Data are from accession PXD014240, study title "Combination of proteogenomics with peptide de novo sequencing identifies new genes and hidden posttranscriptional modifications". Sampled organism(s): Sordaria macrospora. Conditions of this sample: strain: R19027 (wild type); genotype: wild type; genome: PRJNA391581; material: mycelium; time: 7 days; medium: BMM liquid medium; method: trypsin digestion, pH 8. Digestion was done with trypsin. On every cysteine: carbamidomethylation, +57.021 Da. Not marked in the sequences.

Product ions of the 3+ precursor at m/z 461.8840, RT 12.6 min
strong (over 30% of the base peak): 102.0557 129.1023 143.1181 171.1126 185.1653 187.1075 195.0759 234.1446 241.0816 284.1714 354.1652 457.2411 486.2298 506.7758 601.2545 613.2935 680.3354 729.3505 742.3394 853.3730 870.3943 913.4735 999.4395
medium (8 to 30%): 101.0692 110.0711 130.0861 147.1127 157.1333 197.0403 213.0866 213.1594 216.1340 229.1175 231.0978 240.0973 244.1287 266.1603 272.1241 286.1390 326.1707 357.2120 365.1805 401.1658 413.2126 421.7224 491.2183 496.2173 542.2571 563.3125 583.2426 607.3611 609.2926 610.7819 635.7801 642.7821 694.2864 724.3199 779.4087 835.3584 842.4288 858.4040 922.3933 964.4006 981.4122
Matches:
- IGDVEQEAEEHK, probability 99%
Modifications: none | Chemical formula: C57H90N16O24 | Explained intensity: 41% | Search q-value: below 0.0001 | Species: Sordaria macrospora | Observed mass: 1382.630 Da
Fragment ions:
m/z 102.0557: immonium E
m/z 110.0711: immonium H
m/z 129.1023: y1-H2O
m/z 130.0861: y1-NH3
m/z 143.1181: a2
m/z 147.1127: y1
m/z 171.1126: b2
m/z 266.1603: y2-H2O
m/z 272.1241: internal-GDV
m/z 284.1714: y2
m/z 286.1390: b3
m/z 401.1658: internal-GDVE
m/z 413.2126: y3
m/z 491.2183: y8-H2O++
m/z 542.2571: y4
m/z 613.2935: y5
m/z 635.7801: y11++
m/z 724.3199: y6-H2O
m/z 742.3394: y6
m/z 853.3730: y7-NH3
m/z 870.3943: y7
m/z 999.4395: y8
Looks chimeric with: EELVALKDHDSK/3 at m/z 461.91, with y2 234.1446, y4 486.2298, y5 601.2545, y6 729.3505, y8 913.4735